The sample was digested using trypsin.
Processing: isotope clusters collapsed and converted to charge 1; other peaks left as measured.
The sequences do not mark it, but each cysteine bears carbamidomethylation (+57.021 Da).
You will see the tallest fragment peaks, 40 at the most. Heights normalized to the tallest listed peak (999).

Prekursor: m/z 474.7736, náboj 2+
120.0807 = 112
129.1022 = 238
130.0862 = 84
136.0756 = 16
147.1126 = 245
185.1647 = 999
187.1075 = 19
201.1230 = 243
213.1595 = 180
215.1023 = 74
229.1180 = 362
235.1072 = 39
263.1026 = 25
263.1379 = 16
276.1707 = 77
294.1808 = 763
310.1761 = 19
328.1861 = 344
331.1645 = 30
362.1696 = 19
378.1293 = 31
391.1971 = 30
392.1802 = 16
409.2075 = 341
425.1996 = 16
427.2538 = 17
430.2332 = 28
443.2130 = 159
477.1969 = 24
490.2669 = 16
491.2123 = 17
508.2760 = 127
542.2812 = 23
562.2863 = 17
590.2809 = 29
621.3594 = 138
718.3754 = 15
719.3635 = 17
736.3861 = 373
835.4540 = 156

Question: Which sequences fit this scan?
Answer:
1) IVDLVDFK - 99%

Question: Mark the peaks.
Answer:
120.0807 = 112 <immonium F>
129.1022 = 238 <y1-H2O>
130.0862 = 84 <y1-NH3>
136.0756 = 16 <?>
147.1126 = 245 <y1>
185.1647 = 999 <a2>
187.1075 = 19 <VD-CO internal>
201.1230 = 243 <DL-CO internal>
213.1595 = 180 <b2>
215.1023 = 74 <VD internal>
229.1180 = 362 <DL internal>
235.1072 = 39 <DF-CO internal>
263.1026 = 25 <DF internal>
263.1379 = 16 <?>
276.1707 = 77 <y2-H2O>
294.1808 = 763 <y2>
310.1761 = 19 <b3-H2O>
328.1861 = 344 <b3>
331.1645 = 30 <?>
362.1696 = 19 <VDF internal>
378.1293 = 31 <?>
391.1971 = 30 <y3-H2O>
392.1802 = 16 <y3-NH3>
409.2075 = 341 <y3>
425.1996 = 16 <?>
427.2538 = 17 <VDLV internal>
430.2332 = 28 <?>
443.2130 = 159 <DLVD internal>
477.1969 = 24 <?>
490.2669 = 16 <y4-H2O>
491.2123 = 17 <?>
508.2760 = 127 <y4>
542.2812 = 23 <?>
562.2863 = 17 <?>
590.2809 = 29 <?>
621.3594 = 138 <y5>
718.3754 = 15 <y6-H2O>
719.3635 = 17 <y6-NH3>
736.3861 = 373 <y6>
835.4540 = 156 <y7>